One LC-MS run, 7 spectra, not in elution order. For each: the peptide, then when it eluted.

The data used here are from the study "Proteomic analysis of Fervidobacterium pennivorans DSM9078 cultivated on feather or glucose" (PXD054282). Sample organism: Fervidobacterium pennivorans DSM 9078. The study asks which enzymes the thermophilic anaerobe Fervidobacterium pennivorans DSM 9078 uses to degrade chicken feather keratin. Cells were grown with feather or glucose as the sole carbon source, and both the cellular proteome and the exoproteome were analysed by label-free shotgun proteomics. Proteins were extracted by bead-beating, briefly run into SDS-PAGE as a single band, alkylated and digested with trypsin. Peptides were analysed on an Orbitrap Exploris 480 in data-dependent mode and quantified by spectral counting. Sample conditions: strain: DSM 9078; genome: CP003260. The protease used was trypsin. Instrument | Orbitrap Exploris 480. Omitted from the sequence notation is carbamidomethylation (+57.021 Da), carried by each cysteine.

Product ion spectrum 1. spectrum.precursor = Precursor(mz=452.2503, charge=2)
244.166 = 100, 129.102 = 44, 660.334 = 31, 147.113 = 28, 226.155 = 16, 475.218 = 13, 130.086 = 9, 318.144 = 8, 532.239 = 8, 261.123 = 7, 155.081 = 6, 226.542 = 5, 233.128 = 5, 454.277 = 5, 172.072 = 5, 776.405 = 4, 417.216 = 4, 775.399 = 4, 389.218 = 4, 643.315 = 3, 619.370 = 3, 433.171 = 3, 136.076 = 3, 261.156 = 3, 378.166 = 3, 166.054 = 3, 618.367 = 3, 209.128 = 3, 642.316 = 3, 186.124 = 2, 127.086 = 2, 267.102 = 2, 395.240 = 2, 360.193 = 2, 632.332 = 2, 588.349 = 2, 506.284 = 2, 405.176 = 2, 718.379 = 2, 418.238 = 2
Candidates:
#1 KGPYVDPK | firm, 99%
Fragment annotation:
244.166 = 100 "y2", 129.102 = 44 "y1-H2O", 660.334 = 31 "b6", 147.113 = 28 "y1", 226.155 = 16 "y2-H2O", 475.218 = 13 "int(PYVD)", 130.086 = 9 "y1-NH3", 318.144 = 8 "int(GPY)", 532.239 = 8 "none", 261.123 = 7 "int(PY)", 155.081 = 6 "int(GP)", 226.542 = 5 "none", 233.128 = 5 "int(PY-CO)", 454.277 = 5 "none", 172.072 = 5 "none", 776.405 = 4 "none", 417.216 = 4 "int(GPYV)", 775.399 = 4 "y7", 389.218 = 4 "none", 643.315 = 3 "b6-NH3", 619.370 = 3 "none", 433.171 = 3 "none", 136.076 = 3 "imm. Y", 261.156 = 3 "none", 378.166 = 3 "int(YVD)", 166.054 = 3 "none", 618.367 = 3 "none", 209.128 = 3 "none", 642.316 = 3 "none", 186.124 = 2 "b2", 127.086 = 2 "int(GP-CO)", 267.102 = 2 "none", 395.240 = 2 "none", 360.193 = 2 "int(PYV)", 632.332 = 2 "none", 588.349 = 2 "none", 506.284 = 2 "none", 405.176 = 2 "none", 718.379 = 2 "y6", 418.238 = 2 "none"
Recorded at 14.7 min

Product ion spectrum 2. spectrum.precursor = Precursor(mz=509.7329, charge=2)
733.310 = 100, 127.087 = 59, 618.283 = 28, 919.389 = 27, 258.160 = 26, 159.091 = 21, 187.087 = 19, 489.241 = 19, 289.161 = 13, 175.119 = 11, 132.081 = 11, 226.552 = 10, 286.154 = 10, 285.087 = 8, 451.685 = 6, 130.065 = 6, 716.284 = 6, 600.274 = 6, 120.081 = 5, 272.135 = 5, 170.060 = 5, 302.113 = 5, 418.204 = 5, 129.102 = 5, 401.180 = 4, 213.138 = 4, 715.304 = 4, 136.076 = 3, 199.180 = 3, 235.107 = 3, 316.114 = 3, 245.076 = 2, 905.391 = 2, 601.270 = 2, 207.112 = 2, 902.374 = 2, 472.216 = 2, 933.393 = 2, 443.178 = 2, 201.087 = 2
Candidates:
#1 VWDEAENR | firm, 99%
Fragment annotation:
733.310 = 100 "y6", 127.087 = 59 "none", 618.283 = 28 "y5", 919.389 = 27 "y7", 258.160 = 26 "a2", 159.091 = 21 "imm. W", 187.087 = 19 "none", 489.241 = 19 "y4", 289.161 = 13 "y2", 175.119 = 11 "y1", 132.081 = 11 "none", 226.552 = 10 "none", 286.154 = 10 "b2", 285.087 = 8 "none", 451.685 = 6 "y7-NH3²⁺", 130.065 = 6 "none", 716.284 = 6 "y6-NH3", 600.274 = 6 "y5-H2O", 120.081 = 5 "none", 272.135 = 5 "y2-NH3", 170.060 = 5 "none", 302.113 = 5 "int(WD)", 418.204 = 5 "y3", 129.102 = 5 "none", 401.180 = 4 "b3", 213.138 = 4 "none", 715.304 = 4 "y6-H2O", 136.076 = 3 "none", 199.180 = 3 "none", 235.107 = 3 "none", 316.114 = 3 "int(DEA)", 245.076 = 2 "int(DE)", 905.391 = 2 "none", 601.270 = 2 "none", 207.112 = 2 "none", 902.374 = 2 "none", 472.216 = 2 "y4-NH3", 933.393 = 2 "none", 443.178 = 2 "none", 201.087 = 2 "int(EA)"
Recorded at 23.8 min

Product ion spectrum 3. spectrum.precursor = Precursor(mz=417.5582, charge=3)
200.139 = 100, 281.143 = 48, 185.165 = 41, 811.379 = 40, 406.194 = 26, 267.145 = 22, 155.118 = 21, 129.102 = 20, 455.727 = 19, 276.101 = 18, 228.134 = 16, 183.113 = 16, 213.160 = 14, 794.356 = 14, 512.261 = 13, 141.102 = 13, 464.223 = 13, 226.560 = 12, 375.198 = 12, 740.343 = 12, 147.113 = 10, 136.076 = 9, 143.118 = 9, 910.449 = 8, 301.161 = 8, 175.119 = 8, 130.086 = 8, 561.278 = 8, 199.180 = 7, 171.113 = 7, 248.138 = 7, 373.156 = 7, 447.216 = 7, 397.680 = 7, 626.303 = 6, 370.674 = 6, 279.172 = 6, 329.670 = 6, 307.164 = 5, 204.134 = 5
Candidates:
#1 NIIVANNHGNGK | firm, 99%
Fragment annotation:
200.139 = 100 "a2", 281.143 = 48 "none", 185.165 = 41 "int(IV-CO)", 811.379 = 40 "y8", 406.194 = 26 "y8²⁺", 267.145 = 22 "none", 155.118 = 21 "none", 129.102 = 20 "y1-H2O", 455.727 = 19 "y9²⁺", 276.101 = 18 "none", 228.134 = 16 "b2", 183.113 = 16 "none", 213.160 = 14 "int(IV)", 794.356 = 14 "y8-NH3", 512.261 = 13 "y5", 141.102 = 13 "none", 464.223 = 13 "none", 226.560 = 12 "none", 375.198 = 12 "y4", 740.343 = 12 "y7", 147.113 = 10 "y1", 136.076 = 9 "none", 143.118 = 9 "int(VA-CO)", 910.449 = 8 "y9", 301.161 = 8 "none", 175.119 = 8 "none", 130.086 = 8 "y1-NH3", 561.278 = 8 "none", 199.180 = 7 "none", 171.113 = 7 "int(VA)", 248.138 = 7 "none", 373.156 = 7 "none", 447.216 = 7 "y9-NH3²⁺", 397.680 = 7 "y8-NH3²⁺", 626.303 = 6 "y6", 370.674 = 6 "y7²⁺", 279.172 = 6 "none", 329.670 = 6 "none", 307.164 = 5 "none", 204.134 = 5 "y2"
Recorded at 16.8 min

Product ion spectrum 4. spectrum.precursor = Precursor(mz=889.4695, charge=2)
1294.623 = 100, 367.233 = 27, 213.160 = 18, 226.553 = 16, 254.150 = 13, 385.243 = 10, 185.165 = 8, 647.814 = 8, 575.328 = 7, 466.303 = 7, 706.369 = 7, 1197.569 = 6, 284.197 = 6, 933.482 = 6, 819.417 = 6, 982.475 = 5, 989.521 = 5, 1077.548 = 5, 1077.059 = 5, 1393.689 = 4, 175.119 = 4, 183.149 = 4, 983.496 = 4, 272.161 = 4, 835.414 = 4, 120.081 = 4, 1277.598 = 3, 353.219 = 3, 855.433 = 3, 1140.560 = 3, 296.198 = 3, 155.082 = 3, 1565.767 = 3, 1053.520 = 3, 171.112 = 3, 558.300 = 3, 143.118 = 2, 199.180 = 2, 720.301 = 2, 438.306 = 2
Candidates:
#1 LVATVPGSAFEMPGFVR | firm, 99%
Fragment annotation:
1294.623 = 100 "y12", 367.233 = 27 "b4-H2O", 213.160 = 18 "b2", 226.553 = 16 "none", 254.150 = 13 "int(VPG)", 385.243 = 10 "b4", 185.165 = 8 "a2", 647.814 = 8 "y12²⁺", 575.328 = 7 "y5", 466.303 = 7 "b5-H2O", 706.369 = 7 "y6", 1197.569 = 6 "y11", 284.197 = 6 "b3", 933.482 = 6 "none", 819.417 = 6 "none", 982.475 = 5 "y8", 989.521 = 5 "none", 1077.548 = 5 "none", 1077.059 = 5 "none", 1393.689 = 4 "y13", 175.119 = 4 "y1", 183.149 = 4 "none", 983.496 = 4 "none", 272.161 = 4 "int(VAT)", 835.414 = 4 "y7", 120.081 = 4 "imm. F", 1277.598 = 3 "y12-NH3", 353.219 = 3 "none", 855.433 = 3 "none", 1140.560 = 3 "none", 296.198 = 3 "none", 155.082 = 3 "int(PG)", 1565.767 = 3 "y15", 1053.520 = 3 "y9", 171.112 = 3 "int(VA)", 558.300 = 3 "y5-NH3", 143.118 = 2 "int(VA-CO)", 199.180 = 2 "none", 720.301 = 2 "none", 438.306 = 2 "none"
Recorded at 90.8 min

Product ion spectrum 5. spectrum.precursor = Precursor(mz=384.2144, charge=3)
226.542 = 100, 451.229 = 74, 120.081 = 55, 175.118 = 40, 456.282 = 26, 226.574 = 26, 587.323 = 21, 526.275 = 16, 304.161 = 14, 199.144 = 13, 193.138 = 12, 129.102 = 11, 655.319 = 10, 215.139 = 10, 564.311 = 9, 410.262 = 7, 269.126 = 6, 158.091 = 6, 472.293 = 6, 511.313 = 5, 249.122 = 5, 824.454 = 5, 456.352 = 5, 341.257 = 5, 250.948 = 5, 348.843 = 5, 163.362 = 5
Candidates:
#1 KLVDMIFER | firm, 99%
Fragment annotation:
226.542 = 100 "none", 451.229 = 74 "y3", 120.081 = 55 "imm. F", 175.118 = 40 "y1", 456.282 = 26 "b4", 226.574 = 26 "none", 587.323 = 21 "b5", 526.275 = 16 "none", 304.161 = 14 "y2", 199.144 = 13 "none", 193.138 = 12 "none", 129.102 = 11 "none", 655.319 = 10 "none", 215.139 = 10 "none", 564.311 = 9 "y4", 410.262 = 7 "none", 269.126 = 6 "none", 158.091 = 6 "y1-NH3", 472.293 = 6 "none", 511.313 = 5 "none", 249.122 = 5 "none", 824.454 = 5 "none", 456.352 = 5 "none", 341.257 = 5 "b3", 250.948 = 5 "none", 348.843 = 5 "none", 163.362 = 5 "none"
Recorded at 64.9 min

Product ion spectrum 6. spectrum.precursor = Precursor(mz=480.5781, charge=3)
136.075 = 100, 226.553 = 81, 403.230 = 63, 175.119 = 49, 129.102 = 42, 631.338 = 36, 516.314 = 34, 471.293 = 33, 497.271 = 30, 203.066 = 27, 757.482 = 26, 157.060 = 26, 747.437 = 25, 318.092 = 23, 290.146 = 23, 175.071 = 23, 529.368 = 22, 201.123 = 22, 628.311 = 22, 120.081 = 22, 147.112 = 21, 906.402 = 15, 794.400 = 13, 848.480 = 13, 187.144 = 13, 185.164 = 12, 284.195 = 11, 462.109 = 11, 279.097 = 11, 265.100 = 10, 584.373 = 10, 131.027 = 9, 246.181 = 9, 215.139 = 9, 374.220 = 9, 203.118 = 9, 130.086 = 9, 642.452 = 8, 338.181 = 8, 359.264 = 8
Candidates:
#1 EGTKVMYDILDR | firm, 99%
Fragment annotation:
136.075 = 100 "imm. Y", 226.553 = 81 "none", 403.230 = 63 "y3", 175.119 = 49 "y1", 129.102 = 42 "none", 631.338 = 36 "y5", 516.314 = 34 "y4", 471.293 = 33 "none", 497.271 = 30 "b5-H2O", 203.066 = 27 "none", 757.482 = 26 "none", 157.060 = 26 "none", 747.437 = 25 "none", 318.092 = 23 "none", 290.146 = 23 "y2", 175.071 = 23 "none", 529.368 = 22 "none", 201.123 = 22 "none", 628.311 = 22 "b6-H2O", 120.081 = 22 "none", 147.112 = 21 "none", 906.402 = 15 "b8-H2O", 794.400 = 13 "y6", 848.480 = 13 "none", 187.144 = 13 "none", 185.164 = 12 "none", 284.195 = 11 "none", 462.109 = 11 "none", 279.097 = 11 "int(YD)", 265.100 = 10 "none", 584.373 = 10 "none", 131.027 = 9 "none", 246.181 = 9 "none", 215.139 = 9 "none", 374.220 = 9 "none", 203.118 = 9 "none", 130.086 = 9 "none", 642.452 = 8 "none", 338.181 = 8 "none", 359.264 = 8 "none"
Likely co-fragmented peptide: SDDLGILVK, 2+, precursor 480.27. Ions: y1 147.11, b2 203.07, y2 246.18, b3 318.09, y3 359.26, y5 529.37, y6 642.45, y7 757.48
Recorded at 60.0 min

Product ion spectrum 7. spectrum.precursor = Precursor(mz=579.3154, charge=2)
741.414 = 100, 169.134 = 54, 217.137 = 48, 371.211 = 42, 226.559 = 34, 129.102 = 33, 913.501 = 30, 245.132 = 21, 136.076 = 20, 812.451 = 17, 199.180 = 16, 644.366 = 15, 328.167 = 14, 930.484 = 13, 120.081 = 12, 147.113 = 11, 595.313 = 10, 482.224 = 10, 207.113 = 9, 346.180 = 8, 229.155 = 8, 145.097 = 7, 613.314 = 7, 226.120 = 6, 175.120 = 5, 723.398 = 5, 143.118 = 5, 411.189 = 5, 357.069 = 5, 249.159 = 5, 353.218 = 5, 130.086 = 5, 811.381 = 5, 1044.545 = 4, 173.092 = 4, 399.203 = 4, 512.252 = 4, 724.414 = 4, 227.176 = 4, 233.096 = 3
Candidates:
#1 LMTAPPSEALK | firm, 99%
Fragment annotation:
741.414 = 100 "y7", 169.134 = 54 "none", 217.137 = 48 "a2", 371.211 = 42 "y7²⁺", 226.559 = 34 "none", 129.102 = 33 "y1-H2O", 913.501 = 30 "y9", 245.132 = 21 "b2", 136.076 = 20 "none", 812.451 = 17 "y8", 199.180 = 16 "none", 644.366 = 15 "y6", 328.167 = 14 "b3-H2O", 930.484 = 13 "none", 120.081 = 12 "none", 147.113 = 11 "y1", 595.313 = 10 "int(PPSEAL)", 482.224 = 10 "int(PPSEA)", 207.113 = 9 "none", 346.180 = 8 "b3", 229.155 = 8 "none", 145.097 = 7 "int(TA-CO)", 613.314 = 7 "none", 226.120 = 6 "none", 175.120 = 5 "none", 723.398 = 5 "y7-H2O", 143.118 = 5 "none", 411.189 = 5 "int(PPSE)", 357.069 = 5 "none", 249.159 = 5 "none", 353.218 = 5 "none", 130.086 = 5 "y1-NH3", 811.381 = 5 "none", 1044.545 = 4 "y10", 173.092 = 4 "int(TA)", 399.203 = 4 "b4-H2O", 512.252 = 4 "none", 724.414 = 4 "none", 227.176 = 4 "none", 233.096 = 3 "int(MT)"
Recorded at 44.8 min